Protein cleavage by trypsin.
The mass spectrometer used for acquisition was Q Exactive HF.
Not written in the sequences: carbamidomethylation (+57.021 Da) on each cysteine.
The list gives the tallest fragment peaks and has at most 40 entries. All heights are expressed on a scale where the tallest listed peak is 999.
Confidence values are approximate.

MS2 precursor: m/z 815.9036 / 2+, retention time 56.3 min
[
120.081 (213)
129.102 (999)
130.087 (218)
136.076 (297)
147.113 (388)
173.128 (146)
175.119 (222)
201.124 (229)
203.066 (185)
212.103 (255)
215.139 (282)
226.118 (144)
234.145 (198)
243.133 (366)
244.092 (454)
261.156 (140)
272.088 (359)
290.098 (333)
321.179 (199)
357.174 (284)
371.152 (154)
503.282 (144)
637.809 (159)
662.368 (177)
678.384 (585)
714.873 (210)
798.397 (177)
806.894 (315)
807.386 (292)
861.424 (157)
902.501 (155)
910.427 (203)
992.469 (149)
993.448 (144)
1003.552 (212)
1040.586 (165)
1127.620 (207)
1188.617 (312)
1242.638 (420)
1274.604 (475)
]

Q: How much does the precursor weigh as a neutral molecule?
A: Applying (m/z − 1.00728) × 2 yields 1629.793 Da.

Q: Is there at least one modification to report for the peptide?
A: No, none to report.

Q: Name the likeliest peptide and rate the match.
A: SDSVDSSFKPLFSSK, 99%

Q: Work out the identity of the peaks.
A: immonium F = 120.081; y1-H2O = 129.102; y1-NH3 = 130.087; y1 = 147.113; b2 = 203.066; y2 = 234.145; b3-H2O = 272.088; b3 = 290.098; y3 = 321.179; b4-H2O = 371.152; y6 = 678.384; y13++ = 714.873; prec-H2O++ = 806.894; prec-NH3++ = 807.386; y9 = 1040.586; y10 = 1127.620; y11 = 1242.638

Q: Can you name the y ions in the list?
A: y1, y2, y3, y6, y9, y10, y11 and y13.

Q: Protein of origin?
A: ATP-citrate synthase (100119651, A0A7M7H182), residues 469 to 483.

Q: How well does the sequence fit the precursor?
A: The calculated m/z equals 815.9016; accordingly, the error equals +2.5 ppm.

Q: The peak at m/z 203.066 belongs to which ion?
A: m/z 203.066 represents b2, namely the first 2 residues (SD), charge 1+.